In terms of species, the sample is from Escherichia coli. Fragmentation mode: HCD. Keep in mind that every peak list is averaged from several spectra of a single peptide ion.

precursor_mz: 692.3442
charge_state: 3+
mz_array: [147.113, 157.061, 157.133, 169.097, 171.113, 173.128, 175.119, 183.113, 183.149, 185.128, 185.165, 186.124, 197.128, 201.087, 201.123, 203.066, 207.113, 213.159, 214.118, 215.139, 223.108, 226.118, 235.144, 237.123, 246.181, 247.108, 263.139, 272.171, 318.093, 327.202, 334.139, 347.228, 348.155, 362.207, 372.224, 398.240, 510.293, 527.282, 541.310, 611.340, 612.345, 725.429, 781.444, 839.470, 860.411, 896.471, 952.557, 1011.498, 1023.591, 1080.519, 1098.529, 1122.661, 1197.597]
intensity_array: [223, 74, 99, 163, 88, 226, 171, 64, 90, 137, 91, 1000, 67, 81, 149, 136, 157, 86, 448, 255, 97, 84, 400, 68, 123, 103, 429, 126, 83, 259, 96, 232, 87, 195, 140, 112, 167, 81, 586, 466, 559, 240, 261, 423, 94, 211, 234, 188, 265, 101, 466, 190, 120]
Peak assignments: 147.11 (y1); 157.13 (LA-28 internal); 171.11 (GI internal); 173.13 (TV-28 internal); 183.11 (TV-18 internal); 185.13 (LA internal); 185.17 (VL-28 internal); 186.12 (a2); 197.13 (IT-18 internal); 201.09 (AE internal); 201.12 (TV internal); 203.07 (SD internal); 213.16 (VL internal); 214.12 (b2); 215.14 (IT internal); 246.18 (y2); 318.09 (SDD internal); 327.20 (b3); 347.23 (y3); 398.24 (b4); 510.29 (y4); 527.28 (b5); 611.34 (y5); 781.44 (y7); 860.41 (b8-18); 896.47 (y8); 1011.50 (y9); 1080.52 (y10-18); 1098.53 (y10); 1197.60 (y11)
Ranked matches: {"NVLAESYTVSDDGITYTVK": 0.99}
Share of listed intensity explained: 55%; Backbone bonds with an ion: 14 of 18; Residues whose order the peaks leave open: N1-V2, S6-T8, G13-I14